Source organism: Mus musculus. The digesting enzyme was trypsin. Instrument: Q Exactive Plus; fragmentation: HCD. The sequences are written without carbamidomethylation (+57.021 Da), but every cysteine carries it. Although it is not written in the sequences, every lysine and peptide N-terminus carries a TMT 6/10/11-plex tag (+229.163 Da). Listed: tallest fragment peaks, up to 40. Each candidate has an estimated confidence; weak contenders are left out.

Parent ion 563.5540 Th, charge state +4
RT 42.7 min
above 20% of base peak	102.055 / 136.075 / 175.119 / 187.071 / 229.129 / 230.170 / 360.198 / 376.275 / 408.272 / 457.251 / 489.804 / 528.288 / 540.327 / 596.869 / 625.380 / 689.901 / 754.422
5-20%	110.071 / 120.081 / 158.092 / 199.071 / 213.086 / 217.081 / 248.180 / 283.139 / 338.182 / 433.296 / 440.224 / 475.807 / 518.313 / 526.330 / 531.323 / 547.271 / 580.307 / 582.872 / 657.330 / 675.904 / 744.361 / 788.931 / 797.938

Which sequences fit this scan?
#1 KVEYTLGEESEAPGQR [99%]

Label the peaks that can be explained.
{"y4": 457.25, "cleaved tag": 230.17, "b7++": 625.38, "b5++": 540.33, "y1": 175.12, "imm. Y": 136.08, "b8++": 689.90, "imm. E": 102.06, "y5": 528.29, "y4++": 229.13, "b3++": 408.27, "b6++": 596.87, "b4++": 489.80, "b9++": 754.42, "y3": 360.20, "int(GE)": 187.07, "b5-H2O++": 531.32, "int(ES-H2O)": 199.07, "y7": 744.36, "int(ES)": 217.08, "y4-NH3": 440.22, "b10-H2O++": 788.93, "y6": 657.33, "y1-NH3": 158.09, "b10++": 797.94, "int(PGQ)": 283.14}

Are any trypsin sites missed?
Missed cleavage count: 1; located after K1.

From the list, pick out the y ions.
y1, y3, y4, y5, y6 and y7.